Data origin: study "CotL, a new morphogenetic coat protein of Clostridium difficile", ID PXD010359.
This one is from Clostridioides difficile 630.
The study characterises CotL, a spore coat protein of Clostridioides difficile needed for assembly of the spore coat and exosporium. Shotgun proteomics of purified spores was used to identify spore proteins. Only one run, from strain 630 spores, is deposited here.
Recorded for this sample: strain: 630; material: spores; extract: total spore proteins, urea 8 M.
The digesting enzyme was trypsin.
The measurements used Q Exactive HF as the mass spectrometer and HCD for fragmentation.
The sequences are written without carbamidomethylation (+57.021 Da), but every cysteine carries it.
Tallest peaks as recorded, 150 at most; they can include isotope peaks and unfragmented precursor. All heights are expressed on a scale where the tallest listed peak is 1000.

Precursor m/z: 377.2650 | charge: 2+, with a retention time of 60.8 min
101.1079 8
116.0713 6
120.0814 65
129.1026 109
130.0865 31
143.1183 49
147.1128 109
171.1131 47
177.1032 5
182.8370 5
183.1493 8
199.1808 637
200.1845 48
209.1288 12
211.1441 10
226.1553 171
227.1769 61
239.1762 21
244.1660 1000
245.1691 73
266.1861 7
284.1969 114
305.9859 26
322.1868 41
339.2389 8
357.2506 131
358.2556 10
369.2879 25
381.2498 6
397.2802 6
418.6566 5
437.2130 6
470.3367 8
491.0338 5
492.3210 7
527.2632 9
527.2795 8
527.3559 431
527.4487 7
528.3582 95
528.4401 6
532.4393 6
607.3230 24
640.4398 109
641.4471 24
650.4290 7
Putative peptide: LIGILPK (almost certain)
Molecular formula: C37H68N8O8; Matched intensity: 92%; Observed mass: 752.515 Da
Fragment assignments:
m/z 147.1128: y1
m/z 244.1660: y2
m/z 357.2506: y3
m/z 470.3367: y4
m/z 527.3559: y5
m/z 640.4398: y6
m/z 227.1769: b2
m/z 284.1969: b3
m/z 397.2802: b4
m/z 129.1026: y1-H2O
m/z 130.0865: y1-NH3
m/z 226.1553: y2-H2O
m/z 339.2389: y3-H2O
m/z 266.1861: b3-H2O
m/z 199.1808: a2
m/z 369.2879: a4
m/z 143.1183: IG-CO internal
m/z 171.1131: IG internal
m/z 183.1493: LP-CO internal
m/z 211.1441: LP internal
m/z 381.2498: GILP internal
m/z 101.1079: immonium K
m/z 200.1845: a2 isotope
m/z 245.1691: y2 isotope
m/z 358.2556: y3 isotope
m/z 528.3582: y5 isotope
m/z 641.4471: y6 isotope